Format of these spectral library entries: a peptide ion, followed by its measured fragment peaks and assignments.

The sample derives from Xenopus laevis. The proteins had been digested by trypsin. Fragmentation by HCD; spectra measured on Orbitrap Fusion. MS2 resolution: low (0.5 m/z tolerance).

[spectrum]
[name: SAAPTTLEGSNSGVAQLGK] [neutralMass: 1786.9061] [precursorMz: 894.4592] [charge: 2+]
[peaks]
[624.40] 999
[1017.51] 937 = y11
[1018.49] 904
[1146.48] 795 = y12
[780.48] 765
[535.41] 588
[1147.55] 584 = y12 M+1
[1259.64] 470 = y13
[748.52] 469
[317.26] 427 = y3
[1360.58] 414 = y14
[771.10] 402
[516.28] 390 = y5
[542.26] 389
[877.39] 385
[282.23] 384
[815.73] 384 = y17^2+
[1260.62] 363 = y13 M+1
[668.51] 329
[543.43] 328
[867.52] 324
[779.60] 312
[517.27] 298
[759.39] 293 = y8
[171.14] 292
[204.13] 290 = y2
[853.75] 288
[158.97] 288 = b2
[1361.60] 284 = y14 M+1
[129.09] 261 = y1-H2O
[300.12] 260 = y3-NH3
[511.41] 258
[729.28] 258
[445.16] 250 = y4
[672.44] 246 = y7
[646.83] 240
[244.14] 235
[428.26] 229 = b5 or y4-NH3
[670.52] 222
[681.20] 221
[283.24] 216
[1129.75] 214
[1558.74] 208 = y16
[1461.61] 187 = y15
[484.19] 180
[430.21] 172
[960.47] 170 = y10
[961.50] 165
[1130.61] 165
[1026.74] 163
[199.16] 159
[369.00] 154
[130.05] 152
[1214.05] 149
[1019.61] 148
[1317.61] 142
[413.15] 142
[230.14] 141 = b3
[1242.52] 136
[302.05] 135
[301.05] 135
[185.08] 135
[370.80] 133
[1148.48] 125
[469.79] 124
[1128.45] 121
[976.28] 110
[215.15] 101
[997.56] 96
[1000.53] 95 = y11-NH3
[1559.80] 93 = y16 M+1
[1033.23] 90
[1362.79] 85
[1250.53] 84
[946.28] 82
[926.44] 80
[1234.52] 79
[1463.83] 67
[1422.37] 56
[1585.75] 54
[1356.63] 53
[1355.87] 51
[1543.66] 45
[1472.50] 45
[1633.57] 44
[1462.77] 41 = y15 M+1
[1554.77] 40
[1436.90] 39
[1566.91] 38 = b17-H2O
[1768.62] 29
[1695.27] 26
[1659.67] 22
[1615.92] 21
[1607.59] 17
[1627.87] 15
[1751.74] 13
Match probability: 99%

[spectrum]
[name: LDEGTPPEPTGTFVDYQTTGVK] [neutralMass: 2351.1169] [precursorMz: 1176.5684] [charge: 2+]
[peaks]
[919.20] 999 = y17^2+
[919.98] 653
[1514.69] 176
[324.11] 149
[910.55] 139
[1515.77] 85
[1513.74] 67 = y14
[796.30] 63 = y7
[505.17] 62 = y5
[757.87] 59
[920.86] 55
[1041.46] 54
[1516.68] 53
[1740.86] 52
[303.21] 47 = y3
[129.08] 47 = y1-H2O
[1042.36] 45
[1259.56] 44
[1837.94] 43
[870.59] 39 = y16^2+
[871.36] 39
[897.10] 36
[911.44] 36 = y8
[797.31] 36 = y7 M+1
[1315.73] 35 = y12
[1171.84] 34
[242.14] 31
[296.19] 31
[325.13] 31
[954.72] 31
[1157.69] 30 = y10
[136.10] 29 = imm Y
[1010.52] 29 = y9
[1043.49] 29
[1187.96] 28
[1097.86] 27
[1213.21] 27
[840.39] 26
[595.24] 26 = b6-H2O
[147.12] 26 = y1
[175.07] 26
[633.23] 26 = y6
[1011.67] 25
[244.22] 25
[1741.83] 25
[1258.88] 24
[821.41] 24 = b8-H2O
[1447.88] 23
[839.21] 22
[404.26] 22 = y4
[498.21] 21 = b5-H2O
[187.09] 21
[642.62] 20
[159.07] 20
[705.11] 20
[229.09] 20
[471.13] 19
[1416.62] 19
[1739.93] 19
[1159.77] 19
[1518.56] 19
[1837.28] 18
[1316.53] 18
[506.16] 18 = y5 M+1
[1839.76] 18
[788.62] 18
[516.16] 17
[700.21] 17
[1838.92] 17
[658.53] 16
[499.16] 16
[474.31] 16
[603.29] 15
[314.16] 15
[1226.50] 15
[355.12] 15
[387.34] 15
[454.22] 15
[1556.58] 15
[1448.75] 14
[285.20] 14
[1378.31] 14
[1365.70] 14
[679.26] 14
[526.18] 14
[611.23] 14
[1768.68] 14
[579.10] 13
[1496.75] 13
[227.41] 13
[1350.61] 13
[1287.43] 13
[1251.59] 13
[1643.90] 12
[1333.86] 12
[1417.52] 12
[1497.78] 11
[1624.28] 11
[1607.81] 10
Match probability: 99%

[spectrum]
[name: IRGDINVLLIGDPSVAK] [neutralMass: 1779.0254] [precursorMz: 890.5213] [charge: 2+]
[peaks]
[1279.71] 999 = b12
[501.21] 877 = y5
[1280.65] 762 = b12 M+1
[129.12] 277 = y1-H2O
[288.22] 253
[502.24] 244 = y5 M+1
[1107.78] 212 = b10
[218.14] 199 = y2
[673.22] 199 = y7
[1097.44] 192
[881.55] 185
[994.51] 177 = b9
[882.51] 133
[1079.63] 128
[147.14] 121 = y1
[1108.70] 116 = b10 M+1
[175.06] 115
[442.34] 114 = b4
[1281.57] 113
[786.42] 105 = y8
[130.10] 105
[768.48] 102 = b7
[441.41] 99 = b8^2+ or y9-H2O^2+
[899.50] 99 = y9
[483.26] 92 = y5-H2O
[215.18] 92
[185.12] 91
[470.24] 89
[471.23] 87
[284.10] 85
[355.16] 83
[317.20] 81 = y3
[674.16] 81 = y7 M+1
[492.27] 81
[1164.74] 79 = b11
[1562.87] 78 = b15
[187.17] 73
[995.62] 71
[244.19] 71
[968.70] 66
[760.37] 65
[1535.88] 65
[1012.73] 63 = y10
[289.21] 61
[341.13] 61
[358.23] 60
[776.12] 60
[637.34] 59
[1148.42] 59
[787.29] 59 = y8 M+1
[735.33] 58
[1110.50] 58
[1208.68] 58 = y12-NH3
[686.67] 57
[990.48] 56
[1264.61] 56
[327.24] 54 = b3
[640.27] 53
[387.25] 53 = y4-NH3
[1237.59] 52
[1309.67] 52
[669.45] 50 = b6
[1463.71] 50 = b14
[1034.72] 49
[1165.72] 47 = b11 M+1
[942.26] 46
[1315.69] 46
[1080.66] 45
[973.15] 45
[554.47] 45
[1310.73] 44
[539.35] 43
[1535.09] 43
[1510.62] 43
[571.31] 41
[1033.88] 41
[1308.89] 41
[1433.82] 41
[1563.96] 39 = b15 M+1
[566.05] 38
[1464.73] 34 = b14 M+1
[1365.13] 33
[1339.52] 32
[1457.59] 28
[1633.99] 27 = b16
[1600.65] 26
[1532.83] 23
[1634.91] 22 = b16 M+1
[1454.66] 21
[1487.69] 20
[1652.80] 16
[1651.81] 16
[1605.89] 14 = a16
Match probability: 99%

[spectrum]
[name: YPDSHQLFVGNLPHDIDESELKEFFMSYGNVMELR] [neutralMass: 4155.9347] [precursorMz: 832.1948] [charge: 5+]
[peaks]
[136.07] 999 = imm Y
[548.24] 669 = y4
[1011.74] 529
[1204.30] 379 = b21^2+
[818.37] 321 = y7
[1147.93] 309 = b20^2+
[472.22] 267
[1077.59] 257
[819.33] 244
[417.23] 240 = y3
[647.24] 220 = y5
[1372.88] 210
[129.11] 193
[288.29] 193 = y2
[981.49] 180 = y8
[1068.48] 171 = y9
[674.85] 169
[1205.06] 169
[841.47] 150 = b7
[923.75] 147
[923.13] 146
[980.36] 138
[175.11] 133 = y1
[1212.72] 132
[1013.06] 129
[549.24] 129 = y4 M+1
[1087.50] 128 = b9
[882.87] 128
[1025.22] 124
[938.39] 119
[1148.87] 112
[1196.00] 110
[777.97] 108
[762.33] 107
[963.30] 107
[407.42] 98
[595.63] 98
[761.32] 96 = y6
[249.13] 94
[405.43] 90
[1182.43] 90 = y10-NH3
[201.11] 88
[1213.65] 88
[120.19] 88 = imm F
[1371.54] 88 = b12
[1200.69] 86
[536.20] 82
[662.71] 82
[718.61] 82
[675.85] 82
[364.55] 81 = b6^2+
[639.38] 81
[547.15] 80
[617.01] 80
[737.30] 80 = y18^3+
[781.31] 80
[295.26] 77
[233.18] 77 = a2
[578.30] 76
[473.38] 75
[223.15] 72
[1131.41] 72
[1142.82] 72
[1258.80] 71
[186.20] 70
[428.15] 70
[376.15] 65 = b3
[380.08] 65
[356.30] 62
[137.06] 62
[1394.91] 61
[1402.04] 58
[1414.67] 53
[1311.50] 52
[309.27] 52
[339.81] 51
[1569.22] 50
[1441.36] 48 = y24-H2O^2+
[1313.61] 48
[1349.83] 48
[1443.39] 35
[1566.69] 34
[1520.01] 32
[1449.67] 28
[1550.81] 26
[1493.52] 26
[1529.25] 25
[1653.92] 20
[1588.72] 20
[1680.45] 19
[1623.67] 18
[1641.85] 15
[1647.19] 14
[1791.88] 13
[1696.74] 13
[1705.09] 13
Match probability: 99%